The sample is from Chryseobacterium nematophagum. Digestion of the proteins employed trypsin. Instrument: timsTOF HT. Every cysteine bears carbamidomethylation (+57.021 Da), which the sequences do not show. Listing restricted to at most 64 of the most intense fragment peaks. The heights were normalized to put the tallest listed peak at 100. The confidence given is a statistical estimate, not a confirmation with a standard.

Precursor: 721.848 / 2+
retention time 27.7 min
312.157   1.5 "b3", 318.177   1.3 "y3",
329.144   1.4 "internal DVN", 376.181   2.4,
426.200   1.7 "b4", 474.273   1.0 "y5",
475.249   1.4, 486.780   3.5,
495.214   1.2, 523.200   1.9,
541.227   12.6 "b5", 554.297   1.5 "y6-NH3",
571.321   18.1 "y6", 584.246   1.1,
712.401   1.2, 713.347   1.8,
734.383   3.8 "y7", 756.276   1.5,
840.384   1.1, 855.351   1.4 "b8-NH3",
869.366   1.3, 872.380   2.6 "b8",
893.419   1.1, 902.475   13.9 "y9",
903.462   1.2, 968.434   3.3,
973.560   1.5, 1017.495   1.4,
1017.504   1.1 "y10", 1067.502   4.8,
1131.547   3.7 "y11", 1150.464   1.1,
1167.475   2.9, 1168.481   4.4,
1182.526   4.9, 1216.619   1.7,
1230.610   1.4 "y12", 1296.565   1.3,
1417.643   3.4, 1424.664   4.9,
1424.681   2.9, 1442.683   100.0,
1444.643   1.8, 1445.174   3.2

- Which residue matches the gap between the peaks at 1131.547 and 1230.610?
  With a residue mass of 99.068, valine (V) matches the gap of 99.063.

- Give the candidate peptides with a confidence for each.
  PDVNDPAYPGVNGK
Certainty: 99%

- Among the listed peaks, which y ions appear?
  y3, y5, y6, y7, y9, y10, y11 and y12.

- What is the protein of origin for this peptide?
  PorT family protein (D1632_06770, A0A3M7L980), residues 147 to 160.

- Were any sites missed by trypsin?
  Missed cleavages: none.

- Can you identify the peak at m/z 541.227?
  The ion b5 gives the peak at m/z 541.227; it corresponds to the first 5 residues (PDVND), charge 1+.